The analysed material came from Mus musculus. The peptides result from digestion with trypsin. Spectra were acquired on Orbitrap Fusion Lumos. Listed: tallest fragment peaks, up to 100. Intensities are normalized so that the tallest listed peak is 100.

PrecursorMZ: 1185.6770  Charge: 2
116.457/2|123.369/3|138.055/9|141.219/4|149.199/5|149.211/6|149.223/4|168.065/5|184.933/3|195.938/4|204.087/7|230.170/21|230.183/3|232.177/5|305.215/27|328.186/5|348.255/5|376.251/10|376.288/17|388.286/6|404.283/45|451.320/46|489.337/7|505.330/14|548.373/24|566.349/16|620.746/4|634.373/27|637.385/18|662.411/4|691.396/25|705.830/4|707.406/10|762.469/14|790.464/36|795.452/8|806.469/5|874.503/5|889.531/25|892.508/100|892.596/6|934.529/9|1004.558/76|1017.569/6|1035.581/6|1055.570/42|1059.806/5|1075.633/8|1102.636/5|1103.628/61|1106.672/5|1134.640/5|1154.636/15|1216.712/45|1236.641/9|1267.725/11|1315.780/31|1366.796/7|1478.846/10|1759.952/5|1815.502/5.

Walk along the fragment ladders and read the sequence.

The precursor ion (m/z 1185.6770, charge 2+) has a neutral mass of 2369.339 Da.

y ladder, starting at 19.018 for water plus a proton, read from the C-terminus:
y1 451.320: +432.302 = K(+304.21)
y2 566.349: +115.029 = D
y3 637.385: +71.036 = A
y5 795.452: +158.067 = possibly A + S, or G + T
y6 892.508: +97.056 = P
y7 1055.570: +163.062 = Y
y8 1154.636: +99.066 = V
y9 1267.725: +113.089 = L/I
y10 1366.796: +99.071 = V
Subtracting the last y ion from MH+: 1003.55 = an unresolved gap

The b ladder begins at 1.007 (a proton) and is read from the N-terminus:
b1 404.283: +403.276 = V with the terminal +304.21
b2 505.330: +101.047 = T
b3 634.373: +129.043 = E
b4 691.396: +57.023 = G
b5 790.464: +99.068 = V
b6 889.531: +99.067 = V
b7 1004.558: +115.027 = D
b8 1103.628: +99.070 = V
b9 1216.712: +113.084 = L/I
b10 1315.780: +99.068 = V
b11 1478.846: +163.066 = Y

These steps get as far as (tmtpro)-VTEGVVDVLVYP<gap 158.067>ADK(tmtpro), leaving the gaps open. L = Leu or Ile.

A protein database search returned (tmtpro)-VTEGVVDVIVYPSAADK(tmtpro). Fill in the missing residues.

Gap 158.067 -> SA (158.069)
Whole peptide: calculated 2369.334 Da, measured 2369.339.

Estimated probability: 0.99
Annotation: 305.215: tag ion | 328.186: int(DVI) | 376.288: a(1) | 404.283: b(1) | 451.320: y(1) | 505.330: b(2) | 566.349: y(2) | 634.373: b(3) | 637.385: y(3) | 691.396: b(4) | 762.469: a(5) | 790.464: b(5) | 795.452: y(5) | 874.503: y(6)-H2O | 889.531: b(6) | 892.508: y(6) | 1004.558: b(7) | 1055.570: y(7) | 1075.633: a(8) | 1103.628: b(8) | 1154.636: y(8) | 1216.712: b(9) | 1267.725: y(9) | 1315.780: b(10) | 1366.796: y(10) | 1478.846: b(11)